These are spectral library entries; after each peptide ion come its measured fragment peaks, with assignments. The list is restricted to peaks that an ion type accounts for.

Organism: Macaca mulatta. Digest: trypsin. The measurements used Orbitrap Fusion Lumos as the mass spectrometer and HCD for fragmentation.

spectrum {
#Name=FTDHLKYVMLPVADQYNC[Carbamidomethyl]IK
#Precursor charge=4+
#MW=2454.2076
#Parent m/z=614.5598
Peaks
169.133 Th, 23 "internal PV-CO"
187.071 Th, 14 "internal AD"
197.128 Th, 20 "internal PV"
244.093 Th, 14 "internal DQ"
260.198 Th, 9 "y2"
268.165 Th, 9 "internal PVA"
383.194 Th, 30 "internal PVAD"
420.229 Th, 25 "y3"
438.145 Th, 10 "internal YNC[Carbamidomethyl]"
462.202 Th, 9 "y7-NH3²⁺"
501.210 Th, 9 "b4"
534.272 Th, 67 "y4"
568.286 Th, 26 "b9²⁺"
624.828 Th, 83 "b10²⁺"
673.353 Th, 25 "b11²⁺"
673.857 Th, 26 "b11²⁺ M+1"
697.335 Th, 100 "y5"
722.888 Th, 28 "b12²⁺"
758.410 Th, 9 "b13²⁺"
808.369 Th, 50 "y6-NH3"
815.917 Th, 10 "b14²⁺"
816.418 Th, 11 "b14²⁺ M+1"
825.393 Th, 21 "y6"
923.395 Th, 10 "y7-NH3"
940.424 Th, 32 "y7"
994.442 Th, 11 "y8-NH3"
1011.459 Th, 30 "y8"
1135.566 Th, 10 "b9"
1248.647 Th, 44 "b10"
}
Chance of being right: 0.99

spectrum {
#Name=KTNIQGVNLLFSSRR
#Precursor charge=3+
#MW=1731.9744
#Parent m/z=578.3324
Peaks
175.119 Th, 9 "y1"
212.139 Th, 2 "b2-H2O"
216.098 Th, 5 "internal TN"
230.150 Th, 4 "b2"
299.171 Th, 4 "internal IQG"
327.167 Th, 4 "b3-NH3"
329.184 Th, 2 "internal TNI"
344.193 Th, 3 "b3"
429.281 Th, 5 "a4"
440.258 Th, 2 "b4-NH3"
457.279 Th, 3 "b4"
488.258 Th, 3 "y4-NH3"
496.791 Th, 2 "y8²⁺"
505.279 Th, 2 "y4"
572.332 Th, 12 "p-H2O³⁺"
572.661 Th, 35 "p-NH3³⁺"
574.832 Th, 21 "y10²⁺"
630.349 Th, 9 "y11-NH3²⁺"
635.327 Th, 5 "y5-NH3"
638.862 Th, 39 "y11²⁺"
652.353 Th, 7 "y5"
695.404 Th, 23 "y12²⁺"
743.906 Th, 7 "y13-NH3²⁺"
748.412 Th, 4 "y6-NH3"
752.425 Th, 68 "y13²⁺"
793.945 Th, 14 "y14-H2O²⁺"
802.949 Th, 100 "y14²⁺"
855.465 Th, 7 "b8"
968.558 Th, 4 "b9"
1131.639 Th, 3 "y10-NH3"
}
Chance of being right: 0.99